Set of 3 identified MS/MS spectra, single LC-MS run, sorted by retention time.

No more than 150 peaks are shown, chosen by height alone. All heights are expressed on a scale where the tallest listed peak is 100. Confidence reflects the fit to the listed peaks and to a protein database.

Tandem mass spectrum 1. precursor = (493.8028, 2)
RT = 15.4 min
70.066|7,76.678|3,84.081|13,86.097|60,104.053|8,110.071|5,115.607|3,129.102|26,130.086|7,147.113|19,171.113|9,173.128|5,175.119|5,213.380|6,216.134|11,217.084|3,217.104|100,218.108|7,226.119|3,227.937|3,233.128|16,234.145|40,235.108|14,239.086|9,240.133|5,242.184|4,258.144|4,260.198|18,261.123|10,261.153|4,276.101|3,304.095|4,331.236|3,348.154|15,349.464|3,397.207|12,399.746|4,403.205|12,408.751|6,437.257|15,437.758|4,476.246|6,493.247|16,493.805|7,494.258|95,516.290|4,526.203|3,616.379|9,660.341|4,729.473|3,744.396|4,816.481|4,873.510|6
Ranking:
1. IGSINKINK [99%]
Calculated monoisotopic mass: 985.5920 Da
Identified fragments:
mz,ion
84.081,immonium K-NH3
86.097,immonium L/I
129.102,y(1)-H2O+
130.086,y(1)-NH3+
147.113,y(1)+
171.113,b(2)+
240.133,b(3)-H2O+
258.144,b(3)+
261.153,y(2)+
399.746,y(7)-H2O++
408.751,y(7)++
437.257,y(8)++
437.758,y(8)++ M+1
493.805,precursor++
616.379,y(5)+
729.473,y(6)+
816.481,y(7)+
873.510,y(8)+

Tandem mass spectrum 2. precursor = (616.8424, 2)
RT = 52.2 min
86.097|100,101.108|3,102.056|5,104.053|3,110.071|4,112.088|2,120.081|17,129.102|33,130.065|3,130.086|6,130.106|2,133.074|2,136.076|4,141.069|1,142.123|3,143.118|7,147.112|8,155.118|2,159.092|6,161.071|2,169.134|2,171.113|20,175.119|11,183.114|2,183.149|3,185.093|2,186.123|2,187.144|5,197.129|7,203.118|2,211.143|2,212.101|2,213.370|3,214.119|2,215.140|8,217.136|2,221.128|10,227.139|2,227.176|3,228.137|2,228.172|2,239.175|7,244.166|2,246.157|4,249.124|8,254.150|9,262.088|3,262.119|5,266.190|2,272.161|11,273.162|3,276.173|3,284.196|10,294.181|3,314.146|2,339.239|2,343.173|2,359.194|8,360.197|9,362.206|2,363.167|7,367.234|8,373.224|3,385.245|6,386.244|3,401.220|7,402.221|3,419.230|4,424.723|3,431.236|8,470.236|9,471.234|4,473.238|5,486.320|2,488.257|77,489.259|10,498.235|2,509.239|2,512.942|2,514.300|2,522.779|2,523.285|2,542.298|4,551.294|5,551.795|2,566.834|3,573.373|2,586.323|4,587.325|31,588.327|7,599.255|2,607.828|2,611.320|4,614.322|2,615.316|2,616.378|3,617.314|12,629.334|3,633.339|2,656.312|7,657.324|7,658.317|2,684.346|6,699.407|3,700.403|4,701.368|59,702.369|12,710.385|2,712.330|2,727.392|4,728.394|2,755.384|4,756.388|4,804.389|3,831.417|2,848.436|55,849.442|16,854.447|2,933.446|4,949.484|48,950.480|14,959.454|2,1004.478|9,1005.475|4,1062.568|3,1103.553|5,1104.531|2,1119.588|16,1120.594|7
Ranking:
1. IGLTFNVGANAR [99%]
Calculated monoisotopic mass: 1231.6673 Da
Identified fragments:
mz,ion
86.097,immonium L/I
112.088,immonium R-NH3
120.081,immonium F
143.118,a(2)+
171.113,b(2)+
175.119,y(1)+
186.123,int(NV-CO)
187.144,int(LT-CO)
197.129,int(LT-H2O)
214.119,int(NV)
215.140,int(LT)
221.128,int(TF-CO)
246.157,y(2)+
249.124,int(TF)
254.150,int(GLT-H2O)
262.119,int(FN)
266.190,b(3)-H2O+
272.161,int(GLT)
273.162,int(GLT) M+1
284.196,b(3)+
314.146,int(GANA)
343.173,y(3)-NH3+
360.197,y(3)+
362.206,int(LTF)
363.167,int(TFN)
367.234,b(4)-H2O+
385.245,b(4)+
419.230,int(GLTF)
424.723,y(8)++
431.236,y(4)+
488.257,y(5)+
489.259,y(5)+ M+1
514.300,b(5)-H2O+
522.779,y(10)-H2O++
523.285,y(10)-H2O++ M+1
551.294,y(11)-H2O++
551.795,y(11)-H2O++ M+1
587.325,y(6)+
588.327,y(6)+ M+1
629.334,b(6)-NH3+
684.346,y(7)-NH3+
701.368,y(7)+
702.369,y(7)+ M+1
831.417,y(8)-NH3+
848.436,y(8)+
849.442,y(8)+ M+1
949.484,y(9)+
950.480,y(9)+ M+1
1062.568,y(10)+
1119.588,y(11)+
1120.594,y(11)+ M+1

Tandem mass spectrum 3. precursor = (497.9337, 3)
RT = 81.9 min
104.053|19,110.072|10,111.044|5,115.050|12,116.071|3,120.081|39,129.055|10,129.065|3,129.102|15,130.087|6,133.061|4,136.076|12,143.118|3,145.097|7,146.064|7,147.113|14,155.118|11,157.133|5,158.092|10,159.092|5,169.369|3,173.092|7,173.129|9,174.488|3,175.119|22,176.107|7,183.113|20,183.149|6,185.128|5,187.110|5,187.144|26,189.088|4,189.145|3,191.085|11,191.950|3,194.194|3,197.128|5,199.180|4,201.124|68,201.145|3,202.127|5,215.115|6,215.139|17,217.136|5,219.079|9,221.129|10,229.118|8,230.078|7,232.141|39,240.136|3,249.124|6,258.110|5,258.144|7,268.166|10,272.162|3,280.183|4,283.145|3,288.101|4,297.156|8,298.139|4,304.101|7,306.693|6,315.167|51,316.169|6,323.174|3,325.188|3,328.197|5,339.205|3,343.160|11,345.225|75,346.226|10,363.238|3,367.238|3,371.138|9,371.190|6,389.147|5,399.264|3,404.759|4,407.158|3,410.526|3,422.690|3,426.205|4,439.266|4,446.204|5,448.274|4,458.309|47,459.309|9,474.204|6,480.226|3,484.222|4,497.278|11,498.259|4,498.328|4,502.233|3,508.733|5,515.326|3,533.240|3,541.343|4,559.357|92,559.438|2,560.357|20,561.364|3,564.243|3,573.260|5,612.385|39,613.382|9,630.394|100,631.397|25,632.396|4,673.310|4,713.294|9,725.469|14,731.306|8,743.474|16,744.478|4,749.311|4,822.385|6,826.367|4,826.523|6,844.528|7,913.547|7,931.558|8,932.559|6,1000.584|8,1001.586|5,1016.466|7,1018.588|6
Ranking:
1. GGDIMSSTIATLLGR [99%]
Calculated monoisotopic mass: 1490.7763 Da
Identified fragments:
mz,ion
104.053,immonium M
115.050,b(2)+
145.097,int(AT-CO)
157.133,int(IA-CO)
158.092,y(1)-NH3+
173.092,int(AT)
175.119,y(1)+
185.128,int(IA)
187.144,int(TI-CO)
189.088,int(ST)
191.085,int(MS-CO)
197.128,int(TI-H2O)
201.124,int(DI-CO)
202.127,int(DI-CO) M+1
215.115,y(2)-NH3+
215.139,int(TI)
219.079,int(MS)
229.118,int(DI)
230.078,b(3)+
232.141,y(2)+
280.183,y(5)++
306.693,y(6)-H2O++
315.167,a(4)+
316.169,a(4)+ M+1
328.197,y(3)-NH3+
343.160,b(4)+
345.225,y(3)+
346.226,y(3)+ M+1
363.238,y(7)-H2O++
407.158,int(MSST)
446.204,a(5)+
458.309,y(4)+
459.309,y(4)+ M+1
474.204,b(5)+
541.343,y(5)-H2O+
559.357,y(5)+
560.357,y(5)+ M+1
561.364,y(5)+ M+2
612.385,y(6)-H2O+
630.394,y(6)+
631.397,y(6)+ M+1
632.396,y(6)+ M+2
725.469,y(7)-H2O+
731.306,b(8)-H2O+
743.474,y(7)+
744.478,y(7)+ M+1
749.311,b(8)+
826.523,y(8)-H2O+
844.528,y(8)+
913.547,y(9)-H2O+
931.558,y(9)+
932.559,y(9)+ M+1
1000.584,y(10)-H2O+
1001.586,y(10)-H2O+ M+1
1016.466,b(11)-H2O+
1018.588,y(10)+

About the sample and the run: The sample was taken from Maribacter sp. MAR_2009_72. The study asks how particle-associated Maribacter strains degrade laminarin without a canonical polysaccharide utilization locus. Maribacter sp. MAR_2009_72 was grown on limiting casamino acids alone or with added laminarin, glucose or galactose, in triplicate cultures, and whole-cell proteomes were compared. The peptides come from proteins digested with trypsin. Precursors were fragmented using HCD; instrument: Q Exactive HF.